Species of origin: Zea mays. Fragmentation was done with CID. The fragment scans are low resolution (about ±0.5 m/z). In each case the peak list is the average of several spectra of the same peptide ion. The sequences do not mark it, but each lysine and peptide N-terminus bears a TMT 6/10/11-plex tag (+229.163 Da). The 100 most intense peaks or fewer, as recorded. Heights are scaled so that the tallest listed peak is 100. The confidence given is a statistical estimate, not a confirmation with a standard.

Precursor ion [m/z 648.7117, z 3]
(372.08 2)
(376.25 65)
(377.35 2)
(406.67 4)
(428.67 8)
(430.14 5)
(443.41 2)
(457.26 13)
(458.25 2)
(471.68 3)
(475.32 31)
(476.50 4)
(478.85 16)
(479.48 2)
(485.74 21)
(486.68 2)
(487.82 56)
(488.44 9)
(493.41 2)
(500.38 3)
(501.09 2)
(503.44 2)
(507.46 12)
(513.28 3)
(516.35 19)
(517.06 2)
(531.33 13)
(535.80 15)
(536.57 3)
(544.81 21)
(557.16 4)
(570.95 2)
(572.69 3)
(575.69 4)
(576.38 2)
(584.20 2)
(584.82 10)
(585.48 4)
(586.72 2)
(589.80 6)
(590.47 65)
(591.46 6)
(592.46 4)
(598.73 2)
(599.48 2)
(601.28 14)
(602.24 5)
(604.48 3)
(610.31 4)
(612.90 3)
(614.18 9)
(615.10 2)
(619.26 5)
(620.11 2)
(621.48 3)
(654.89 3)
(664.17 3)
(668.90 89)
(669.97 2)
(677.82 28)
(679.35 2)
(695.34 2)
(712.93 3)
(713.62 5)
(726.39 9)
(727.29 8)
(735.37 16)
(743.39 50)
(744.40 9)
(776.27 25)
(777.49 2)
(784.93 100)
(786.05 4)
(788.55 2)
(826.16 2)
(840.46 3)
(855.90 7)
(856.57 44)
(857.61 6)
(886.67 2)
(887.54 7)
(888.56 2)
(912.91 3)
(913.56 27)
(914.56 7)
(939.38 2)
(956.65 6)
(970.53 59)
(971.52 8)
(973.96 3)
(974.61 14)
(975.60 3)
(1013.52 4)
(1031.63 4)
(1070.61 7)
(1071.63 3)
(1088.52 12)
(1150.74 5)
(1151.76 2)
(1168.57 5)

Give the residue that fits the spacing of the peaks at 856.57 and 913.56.
Gap 56.99: glycine (G), residue mass 57.02.

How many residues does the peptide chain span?
Residue count: 14.

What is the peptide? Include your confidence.
DSVVILGGPTWDVK, 99%

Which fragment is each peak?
[(376.25, "y1"), (377.35, "y1 iso1"), (457.26, "b7²⁺ or y2-H2O"), (475.32, "y2"), (476.50, "y2 iso1"), (485.74, "b8²⁺"), (487.82, "y6²⁺"), (507.46, "y7-H2O²⁺"), (513.28, "b3-H2O"), (516.35, "y7²⁺"), (531.33, "b3"), (535.80, "y8-H2O²⁺"), (544.81, "y8²⁺"), (584.82, "b10²⁺"), (590.47, "y3"), (591.46, "y3 iso1"), (601.28, "y9²⁺"), (668.90, "b11-H2O²⁺"), (677.82, "b11²⁺"), (726.39, "b12-H2O²⁺ or b5-NH3"), (735.37, "b12²⁺"), (743.39, "b5"), (744.40, "b5 iso1"), (776.27, "y4 or b13-H2O²⁺"), (784.93, "b13²⁺"), (856.57, "b6"), (857.61, "b6 iso1"), (913.56, "b7"), (914.56, "b7 iso1"), (970.53, "b8"), (971.52, "b8 iso1"), (974.61, "y6"), (975.60, "y6 iso1"), (1031.63, "y7"), (1088.52, "y8"), (1168.57, "b10")]

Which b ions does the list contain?
b3, b5, b6, b7, b8, b10, b11, b12 and b13.